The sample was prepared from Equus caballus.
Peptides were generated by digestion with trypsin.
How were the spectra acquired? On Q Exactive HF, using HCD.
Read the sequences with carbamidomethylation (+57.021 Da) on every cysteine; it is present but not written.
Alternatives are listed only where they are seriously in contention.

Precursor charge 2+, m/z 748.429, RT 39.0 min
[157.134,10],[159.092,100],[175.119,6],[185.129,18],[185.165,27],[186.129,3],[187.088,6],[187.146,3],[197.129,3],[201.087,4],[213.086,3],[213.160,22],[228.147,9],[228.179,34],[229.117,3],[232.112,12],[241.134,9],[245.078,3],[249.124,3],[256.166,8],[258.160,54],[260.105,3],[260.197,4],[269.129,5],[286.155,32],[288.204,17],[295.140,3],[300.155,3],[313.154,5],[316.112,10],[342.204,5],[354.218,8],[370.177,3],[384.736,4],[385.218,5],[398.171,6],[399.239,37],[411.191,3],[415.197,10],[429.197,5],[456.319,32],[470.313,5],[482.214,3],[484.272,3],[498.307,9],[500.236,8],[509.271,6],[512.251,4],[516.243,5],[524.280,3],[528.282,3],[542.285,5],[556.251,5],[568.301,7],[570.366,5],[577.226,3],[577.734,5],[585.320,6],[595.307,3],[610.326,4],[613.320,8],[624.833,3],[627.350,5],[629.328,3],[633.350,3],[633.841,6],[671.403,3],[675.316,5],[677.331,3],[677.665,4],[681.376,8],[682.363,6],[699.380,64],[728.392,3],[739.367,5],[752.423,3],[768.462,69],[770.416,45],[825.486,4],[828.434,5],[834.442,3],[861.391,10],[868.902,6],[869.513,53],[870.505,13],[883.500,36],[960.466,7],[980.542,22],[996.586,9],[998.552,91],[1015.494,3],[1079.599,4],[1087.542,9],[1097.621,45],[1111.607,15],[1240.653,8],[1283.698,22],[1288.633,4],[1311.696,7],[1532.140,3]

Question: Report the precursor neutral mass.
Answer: Take the m/z, subtract 1.00728, multiply what remains by 2, and you get 1494.843 Da.

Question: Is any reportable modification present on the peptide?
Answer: Nope.

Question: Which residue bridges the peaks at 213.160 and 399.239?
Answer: The interval measures 186.079 and matches tryptophan (W), residue mass 186.079.

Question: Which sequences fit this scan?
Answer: LVWVETPTNPVLK
How sure: very high, 99%
Other contenders: nothing close

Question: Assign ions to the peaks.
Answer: y2 (260.20), y4 (456.32), y5 (570.37), y6 (671.40), y7 (768.46), y7^2 (384.74), y8 (869.51), y9 (998.55), y10 (1097.62), y11 (1283.70), b2 (213.16), b3 (399.24), b4 (498.31), b5 (627.35), b6 (728.39), y9-18 (980.54), y10-18 (1079.60), y11-18^2 (633.35), y11-17^2 (633.84), a2 (185.17), a4 (470.31), int. PV (197.13), int. VE (229.12), int. VW-28 (258.16), int. VW (286.16), int. TPT (300.16), int. WVE (415.20), int. ETPT (429.20), int. PTNPV (509.27), int. WVET (516.24), W immonium (159.09)

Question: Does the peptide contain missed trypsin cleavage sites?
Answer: The peptide contains none.

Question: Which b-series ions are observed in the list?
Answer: b2, b3, b4, b5 and b6.